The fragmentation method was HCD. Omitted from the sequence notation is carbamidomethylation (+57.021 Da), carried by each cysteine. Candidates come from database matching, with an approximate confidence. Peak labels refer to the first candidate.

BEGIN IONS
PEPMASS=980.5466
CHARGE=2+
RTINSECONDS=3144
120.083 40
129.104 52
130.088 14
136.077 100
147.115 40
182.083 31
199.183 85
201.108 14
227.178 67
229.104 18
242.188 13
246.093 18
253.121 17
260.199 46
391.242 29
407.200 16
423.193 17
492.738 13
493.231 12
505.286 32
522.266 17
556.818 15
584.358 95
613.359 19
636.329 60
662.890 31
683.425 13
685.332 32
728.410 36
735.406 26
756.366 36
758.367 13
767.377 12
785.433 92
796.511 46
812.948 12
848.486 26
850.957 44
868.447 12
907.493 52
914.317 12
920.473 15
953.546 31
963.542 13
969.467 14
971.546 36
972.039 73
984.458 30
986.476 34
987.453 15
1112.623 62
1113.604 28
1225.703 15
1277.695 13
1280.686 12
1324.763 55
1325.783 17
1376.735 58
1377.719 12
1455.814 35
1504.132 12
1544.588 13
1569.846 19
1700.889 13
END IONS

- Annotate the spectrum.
  * 130.088 = y1-NH3
* 147.115 = y1
* 260.199 = y2
* 391.242 = y3
* 505.286 = y4
* 556.818 = b10++
* 613.359 = b11++
* 636.329 = y5
* 662.890 = b12++
* 728.410 = b13++
* 785.433 = b14++
* 848.486 = y7
* 850.957 = b15++
* 907.493 = b16++
* 971.546 = prec-H2O++
* 972.039 = prec-NH3++
* 1112.623 = b10
* 1225.703 = b11
* 1324.763 = b12
* 1376.735 = y12
* 1455.814 = b13
* 1569.846 = b14
* 1700.889 = b15

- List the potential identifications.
  VKKLDVLSNDLVMNMLK
Conf.: 0.90